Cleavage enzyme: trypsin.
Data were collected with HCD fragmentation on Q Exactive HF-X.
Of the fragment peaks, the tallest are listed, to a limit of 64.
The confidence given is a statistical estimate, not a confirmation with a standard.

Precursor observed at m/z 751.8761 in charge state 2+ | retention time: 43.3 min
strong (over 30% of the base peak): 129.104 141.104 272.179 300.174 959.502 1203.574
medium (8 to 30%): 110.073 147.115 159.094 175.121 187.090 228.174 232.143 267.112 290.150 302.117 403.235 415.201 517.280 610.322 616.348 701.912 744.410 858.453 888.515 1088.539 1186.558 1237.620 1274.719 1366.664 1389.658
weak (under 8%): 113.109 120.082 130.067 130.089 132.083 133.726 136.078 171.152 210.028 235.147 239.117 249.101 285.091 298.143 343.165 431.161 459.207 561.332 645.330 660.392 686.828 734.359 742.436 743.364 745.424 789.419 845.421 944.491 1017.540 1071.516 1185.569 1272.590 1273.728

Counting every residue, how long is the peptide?
Residue count: 12.

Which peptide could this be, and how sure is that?
IWDETNQVNLDR 99%

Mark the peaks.
159.094 immonium W, 175.121 y(1), 272.179 a(2), 290.150 y(2), 300.174 b(2), 302.117 internal WD, 343.165 internal NLD, 403.235 y(3), 415.201 b(3), 431.161 internal WDE, 517.280 y(4), 616.348 y(5), 743.364 prec-17^2, 744.410 y(6), 858.453 y(7), 959.502 y(8), 1071.516 y(9)-17, 1088.539 y(9), 1185.569 y(10)-18, 1186.558 y(10)-17, 1203.574 y(10), 1389.658 y(11)
Further peaks fit a co-eluting peptide: HEGYEVETVLDGR (2+), giving 232.143 y(2), 267.112 b(2), 789.419 y(7), 1017.540 y(9), 1237.620 y(11), 1272.590 b(11), 1366.664 y(12)